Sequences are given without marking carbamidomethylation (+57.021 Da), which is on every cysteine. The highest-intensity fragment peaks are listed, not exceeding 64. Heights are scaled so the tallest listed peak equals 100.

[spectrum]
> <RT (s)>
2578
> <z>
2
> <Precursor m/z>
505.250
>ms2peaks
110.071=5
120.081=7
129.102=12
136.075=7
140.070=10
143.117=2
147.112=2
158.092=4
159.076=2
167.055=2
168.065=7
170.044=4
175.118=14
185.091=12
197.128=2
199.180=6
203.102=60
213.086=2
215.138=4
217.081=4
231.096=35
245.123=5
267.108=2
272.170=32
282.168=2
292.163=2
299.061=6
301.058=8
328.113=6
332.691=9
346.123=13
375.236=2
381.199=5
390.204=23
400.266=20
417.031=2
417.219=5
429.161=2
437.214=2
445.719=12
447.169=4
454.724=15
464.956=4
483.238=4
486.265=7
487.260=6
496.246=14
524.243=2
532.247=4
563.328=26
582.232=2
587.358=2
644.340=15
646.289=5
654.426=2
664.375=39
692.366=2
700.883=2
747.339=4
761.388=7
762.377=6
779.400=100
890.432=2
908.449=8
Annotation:
175.12 → y1 +R
272.17 → y2 +P
400.27 → y3 +K
563.33 → y4 +Y
282.17 → y4^2
664.38 → y5 +T
332.69 → y5^2
779.40 → y6 +D
390.20 → y6^2
908.45 → y7 +E
454.72 → y7^2
231.10 → b2 +TE
346.12 → b3 +D
447.17 → b4 +T
158.09 → y1-NH3
761.39 → y6-H2O
762.38 → y6-NH3
381.20 → y6-H2O^2
890.43 → y7-H2O
445.72 → y7-H2O^2
213.09 → b2-H2O
328.11 → b3-H2O
429.16 → b4-H2O
203.10 → a2
496.25 → precursor-H2O^2
217.08 → DT internal
292.16 → YK internal
136.08 → immonium Y
Candidates: {"TEDTYKPR": "99%"}
PTMs: none
Calculated monoisotopic mass: 1008.4876 Da
Share of listed intensity explained: 73%
Bond coverage: 7 of 7
Protein: Galectin-3-binding protein (LGALS3BP, Q08380)
Organism: Homo sapiens
Precursor neutral mass: 1008.485 Da
Order taken from the database: none

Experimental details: The sample was obtained from Homo sapiens. Acquired with HCD fragmentation.